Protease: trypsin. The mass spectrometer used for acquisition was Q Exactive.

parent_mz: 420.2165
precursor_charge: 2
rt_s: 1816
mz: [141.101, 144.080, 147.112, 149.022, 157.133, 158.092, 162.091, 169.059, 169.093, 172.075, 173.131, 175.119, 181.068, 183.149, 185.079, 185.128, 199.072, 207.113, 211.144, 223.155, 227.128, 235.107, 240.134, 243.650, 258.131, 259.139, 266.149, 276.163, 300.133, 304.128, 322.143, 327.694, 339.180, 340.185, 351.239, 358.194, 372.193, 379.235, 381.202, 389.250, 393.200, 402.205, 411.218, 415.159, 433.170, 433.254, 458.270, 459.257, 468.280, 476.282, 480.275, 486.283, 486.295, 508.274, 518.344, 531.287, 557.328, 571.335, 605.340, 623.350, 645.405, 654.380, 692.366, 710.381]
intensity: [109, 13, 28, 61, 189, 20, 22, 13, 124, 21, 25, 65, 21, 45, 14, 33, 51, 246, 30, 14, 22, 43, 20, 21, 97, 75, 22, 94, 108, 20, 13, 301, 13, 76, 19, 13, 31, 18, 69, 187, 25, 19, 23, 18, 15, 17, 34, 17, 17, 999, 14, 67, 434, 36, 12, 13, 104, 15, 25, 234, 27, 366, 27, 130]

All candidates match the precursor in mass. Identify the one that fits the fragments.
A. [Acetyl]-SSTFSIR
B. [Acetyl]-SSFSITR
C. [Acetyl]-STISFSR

It's B: [Acetyl]-SSFSITR.

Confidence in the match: 99%
Matched peaks:
y1	175.12
y2	276.16
y3	389.25
y4	476.28
y5	623.35
y6	710.38
y1-17	158.09
y2-17	259.14
y4-18	458.27
y4-17	459.26
y5-18	605.34
y6-18	692.37
b2-18	199.07
b4-18	433.17